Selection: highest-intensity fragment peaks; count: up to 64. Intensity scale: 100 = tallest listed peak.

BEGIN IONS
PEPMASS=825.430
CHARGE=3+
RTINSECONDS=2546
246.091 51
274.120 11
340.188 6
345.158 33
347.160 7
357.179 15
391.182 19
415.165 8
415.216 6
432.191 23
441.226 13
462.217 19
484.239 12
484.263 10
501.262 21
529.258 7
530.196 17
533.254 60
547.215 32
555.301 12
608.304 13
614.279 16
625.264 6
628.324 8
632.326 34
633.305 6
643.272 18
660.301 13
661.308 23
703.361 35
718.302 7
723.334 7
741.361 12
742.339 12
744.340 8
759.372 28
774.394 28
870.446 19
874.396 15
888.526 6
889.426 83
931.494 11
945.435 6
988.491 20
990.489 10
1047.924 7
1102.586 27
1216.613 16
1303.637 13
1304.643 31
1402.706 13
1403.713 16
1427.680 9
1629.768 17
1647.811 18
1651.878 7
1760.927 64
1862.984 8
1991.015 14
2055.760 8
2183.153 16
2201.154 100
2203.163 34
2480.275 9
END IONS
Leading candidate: IC(cam)PIETPEGPNIGLIN(deam)SLATHAR
Confidence in the match: 0.70
Neutral mass: 2473.268 Da
Assignments: 555.301 is y5, 870.446 is y8, 1760.927 is y17, 931.494 is y18^2, 2201.154 is y21, 274.120 is b2, 484.263 is b4, 1991.015 is b19, 2183.153 is y21-H2O, 1303.637 is b12-H2O, 340.188 is PIE internal, 608.304 is PEGPNI internal

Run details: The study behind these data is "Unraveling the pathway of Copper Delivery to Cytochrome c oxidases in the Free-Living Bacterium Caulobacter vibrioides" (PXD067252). organism=Caulobacter vibrioides NA1000. Digestion protease: trypsin. Instrument = timsTOF Pro.